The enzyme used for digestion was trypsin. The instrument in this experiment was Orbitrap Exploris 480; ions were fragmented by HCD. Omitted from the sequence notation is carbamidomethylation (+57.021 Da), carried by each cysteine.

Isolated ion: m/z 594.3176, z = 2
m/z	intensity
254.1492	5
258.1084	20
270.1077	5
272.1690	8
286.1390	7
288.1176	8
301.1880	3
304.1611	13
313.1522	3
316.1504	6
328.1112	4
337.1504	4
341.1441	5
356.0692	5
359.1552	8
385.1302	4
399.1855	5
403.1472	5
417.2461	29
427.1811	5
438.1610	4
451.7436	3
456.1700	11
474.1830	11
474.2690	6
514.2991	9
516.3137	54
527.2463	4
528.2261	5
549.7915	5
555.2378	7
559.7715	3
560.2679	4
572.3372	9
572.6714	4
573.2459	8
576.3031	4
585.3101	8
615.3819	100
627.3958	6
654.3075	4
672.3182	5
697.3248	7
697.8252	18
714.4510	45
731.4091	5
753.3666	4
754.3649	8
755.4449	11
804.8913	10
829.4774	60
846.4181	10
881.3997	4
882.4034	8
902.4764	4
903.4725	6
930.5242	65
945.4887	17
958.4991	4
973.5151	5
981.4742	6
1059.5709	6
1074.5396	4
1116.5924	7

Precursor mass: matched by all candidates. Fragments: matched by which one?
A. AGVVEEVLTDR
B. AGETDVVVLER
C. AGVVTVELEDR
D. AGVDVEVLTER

Option: B; peptide: AGETDVVVLER.

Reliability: 99%
Fragment assignments: y2 304.1611, y3 417.2461, y4 516.3137, y5 615.3819, y6 714.4510, y7 829.4774, y8 930.5242, y9 1059.5709, y10 1116.5924, b3 258.1084, b4 359.1552, b5 474.1830, b6 573.2459, b7 672.3182, y10-H2O(2+) 549.7915, b4-H2O 341.1441, b5-H2O 456.1700, b6-H2O 555.2378, b7-H2O 654.3075, parent-H2O(2+) 585.3101, GET-H2O internal 270.1077, GET internal 288.1176, TDV internal 316.1504, GETD internal 403.1472